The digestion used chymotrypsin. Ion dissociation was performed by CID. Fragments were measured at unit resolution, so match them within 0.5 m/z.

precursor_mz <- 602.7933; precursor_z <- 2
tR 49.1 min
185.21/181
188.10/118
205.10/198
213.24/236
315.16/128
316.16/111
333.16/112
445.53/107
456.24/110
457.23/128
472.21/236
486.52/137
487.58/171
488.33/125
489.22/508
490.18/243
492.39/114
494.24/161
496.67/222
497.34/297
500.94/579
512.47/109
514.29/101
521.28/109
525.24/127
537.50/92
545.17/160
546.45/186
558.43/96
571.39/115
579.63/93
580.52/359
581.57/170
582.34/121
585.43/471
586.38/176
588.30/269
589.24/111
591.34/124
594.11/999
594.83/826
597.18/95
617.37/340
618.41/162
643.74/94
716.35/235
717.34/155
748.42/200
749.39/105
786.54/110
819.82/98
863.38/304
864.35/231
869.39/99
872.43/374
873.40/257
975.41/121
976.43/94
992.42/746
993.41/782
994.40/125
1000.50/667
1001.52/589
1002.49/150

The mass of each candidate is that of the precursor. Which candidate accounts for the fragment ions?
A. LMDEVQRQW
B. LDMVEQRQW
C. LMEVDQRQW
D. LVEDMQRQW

Which one? D, LVEDMQRQW.

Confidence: 99%
Fragment matches: 594.11 -> precursor-H2O++, 992.42 -> y7+, 1000.50 -> b8+, 500.94 -> b8++, 489.22 -> y3+, 872.43 -> b7+, 617.37 -> y4+, 863.38 -> y6+, 588.30 -> b5+, 873.40 -> b7+ 13C, 472.21 -> y3-NH3+, 213.24 -> b2+, 716.35 -> b6+, 748.42 -> y5+, 205.10 -> y1+, 546.45 -> y8++, 185.21 -> a2+, 618.41 -> y4+ 13C, 457.23 -> b4+, 315.16 -> y2-H2O+, 975.41 -> y7-NH3+, 333.16 -> y2+, 589.24 -> b5+ 13C, 749.39 -> y5+ 13C, 976.43 -> y7-NH3+ 13C